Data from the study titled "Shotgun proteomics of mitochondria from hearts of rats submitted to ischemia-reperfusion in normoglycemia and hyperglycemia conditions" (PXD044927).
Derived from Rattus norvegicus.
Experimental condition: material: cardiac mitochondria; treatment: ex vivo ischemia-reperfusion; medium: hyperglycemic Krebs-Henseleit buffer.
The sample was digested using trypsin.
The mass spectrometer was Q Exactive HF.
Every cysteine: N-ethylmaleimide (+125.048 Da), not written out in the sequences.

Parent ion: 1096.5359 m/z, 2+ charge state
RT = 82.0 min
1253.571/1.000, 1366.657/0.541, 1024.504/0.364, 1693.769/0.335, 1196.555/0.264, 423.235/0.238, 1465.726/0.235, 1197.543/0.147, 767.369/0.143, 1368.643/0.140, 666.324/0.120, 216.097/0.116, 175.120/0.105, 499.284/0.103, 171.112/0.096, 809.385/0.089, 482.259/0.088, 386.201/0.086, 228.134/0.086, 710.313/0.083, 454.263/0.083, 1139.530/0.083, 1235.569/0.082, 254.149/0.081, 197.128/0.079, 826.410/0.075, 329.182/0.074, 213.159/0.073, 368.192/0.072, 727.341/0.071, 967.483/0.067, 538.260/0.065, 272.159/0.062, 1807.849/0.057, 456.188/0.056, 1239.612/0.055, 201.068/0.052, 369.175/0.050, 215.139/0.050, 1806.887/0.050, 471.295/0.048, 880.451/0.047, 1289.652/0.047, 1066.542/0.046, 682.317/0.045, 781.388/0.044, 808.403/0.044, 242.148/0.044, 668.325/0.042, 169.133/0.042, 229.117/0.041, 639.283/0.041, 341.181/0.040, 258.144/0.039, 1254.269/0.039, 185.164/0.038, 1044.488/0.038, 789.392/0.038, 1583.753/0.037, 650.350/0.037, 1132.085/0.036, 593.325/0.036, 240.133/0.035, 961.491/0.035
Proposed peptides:
* GITNLCVIGGDGSLTGADTFR [almost certain, 99%]
PTMs: only the fixed ones
Elemental formula: C93H150N26O33S
Monoisotopic mass: 2191.0579 Da
Matched intensity: 82%
Bonds covered: 18 of 20
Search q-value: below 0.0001
From protein: ATP-dependent 6-phosphofructokinase, muscle type (Pfkm, P47858)
Location: 109-129
Explained peaks: b2 at 171.11, y1 at 175.12, int VI-CO at 185.16, int IT-H2O at 197.13, int VI at 213.16, int IT at 215.14, int TN at 216.10, int NL at 228.13, int GSL-H2O at 240.13, b3-H2O at 254.15, int GSL at 258.14, b3 at 272.16, int ITN at 329.18, b4-H2O at 368.19, b4-NH3 at 369.18, b4 at 386.20, y3 at 423.24, int NLC at 456.19, a5 at 471.30, b5-NH3 at 482.26, b5 at 499.28, y4 at 538.26, y6 at 666.32, b6-NH3 at 710.31, b6 at 727.34, y7 at 767.37, b7-H2O at 808.40, b7-NH3 at 809.39, b7 at 826.41, y8 at 880.45, y9 at 967.48, y10 at 1024.50, y11 at 1139.53, y12 at 1196.56, y13-H2O at 1235.57, y13 at 1253.57, y14 at 1366.66, y15 at 1465.73, b16 at 1583.75, y16 at 1693.77, y17 at 1806.89